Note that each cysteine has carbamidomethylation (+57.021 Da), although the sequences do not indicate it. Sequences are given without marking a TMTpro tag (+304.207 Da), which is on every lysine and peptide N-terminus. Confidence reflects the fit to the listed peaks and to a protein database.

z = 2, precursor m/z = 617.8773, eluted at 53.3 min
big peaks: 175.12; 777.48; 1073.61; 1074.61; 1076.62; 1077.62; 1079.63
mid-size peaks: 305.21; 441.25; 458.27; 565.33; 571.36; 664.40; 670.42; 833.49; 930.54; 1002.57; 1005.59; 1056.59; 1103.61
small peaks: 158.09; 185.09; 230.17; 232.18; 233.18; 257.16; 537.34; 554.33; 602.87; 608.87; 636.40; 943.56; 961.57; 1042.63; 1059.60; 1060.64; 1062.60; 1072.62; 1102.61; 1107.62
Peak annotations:
y1: 175.12
y4: 458.27
y5: 571.36
y6: 670.42
y7: 833.49
b2: 565.33
b3: 664.40
b4: 777.48
b6: 961.57
b7: 1060.64
y1-NH3: 158.09
y2-NH3: 257.16
y4-NH3: 441.25
y5-NH3: 554.33
b6-H2O: 943.56
b7-H2O: 1042.63
a2: 537.34
a3: 636.40
p-H2O^2: 608.87
tag ion: 305.21
Leading candidate: PYVLPSVR
Estimated confidence: very strong, 99%
Elemental formula: C52[13C]7H96N12[15N]2O14; Calculated mass: 1233.7406 Da; Precursor mass error: -0.4 ppm; Bond coverage: 6 of 7; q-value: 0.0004; From protein: Aspartate aminotransferase, mitochondrial (Got2, P05202); Protein positions: 74-81; Organism: Mus musculus; Precursor neutral mass: 1233.740 Da; Stretches of unproven order: P5-S6

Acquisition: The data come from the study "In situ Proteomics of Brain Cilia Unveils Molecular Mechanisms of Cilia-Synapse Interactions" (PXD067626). The sample is from Mus musculus. The protease here was trypsin. Fragmentation by HCD.